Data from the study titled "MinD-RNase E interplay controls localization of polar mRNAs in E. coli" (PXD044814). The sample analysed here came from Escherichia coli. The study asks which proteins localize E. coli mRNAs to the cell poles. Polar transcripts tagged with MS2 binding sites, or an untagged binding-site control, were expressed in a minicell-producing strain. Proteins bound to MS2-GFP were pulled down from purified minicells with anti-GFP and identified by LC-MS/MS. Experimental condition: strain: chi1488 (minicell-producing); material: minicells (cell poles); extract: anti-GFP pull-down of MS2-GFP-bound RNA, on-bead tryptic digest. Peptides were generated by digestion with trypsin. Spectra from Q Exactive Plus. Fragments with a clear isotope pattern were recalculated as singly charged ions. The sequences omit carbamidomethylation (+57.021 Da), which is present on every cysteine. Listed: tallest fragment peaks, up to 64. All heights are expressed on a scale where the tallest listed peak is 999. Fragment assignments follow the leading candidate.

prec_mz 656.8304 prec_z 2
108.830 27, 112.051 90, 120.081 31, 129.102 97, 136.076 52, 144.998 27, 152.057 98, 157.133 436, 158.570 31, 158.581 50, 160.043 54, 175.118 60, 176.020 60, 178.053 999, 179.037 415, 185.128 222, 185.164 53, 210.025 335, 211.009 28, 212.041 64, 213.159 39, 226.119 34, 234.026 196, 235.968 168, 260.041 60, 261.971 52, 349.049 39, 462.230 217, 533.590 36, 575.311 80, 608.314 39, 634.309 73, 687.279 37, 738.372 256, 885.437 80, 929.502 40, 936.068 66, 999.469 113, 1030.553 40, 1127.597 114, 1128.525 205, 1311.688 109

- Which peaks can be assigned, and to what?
  462.230 (y4), 575.311 (y5 +I), 738.372 (y6 +Y), 885.437 (y7 +F), 999.469 (y8 +N), 1128.525 (y9 +E), 185.128 (b2 +AI), 129.102 (y1-18), 157.133 (a2), 120.081 (immonium F), 136.076 (immonium Y)

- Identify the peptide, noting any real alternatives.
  {"AIENFYISNNK": 0.99}

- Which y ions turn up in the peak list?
  y4, y5, y6, y7, y8 and y9.

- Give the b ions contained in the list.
  b2.

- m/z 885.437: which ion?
  The annotation at m/z 885.437 is y7, which stands for the last 7 residues (FYISNNK), charge 1+.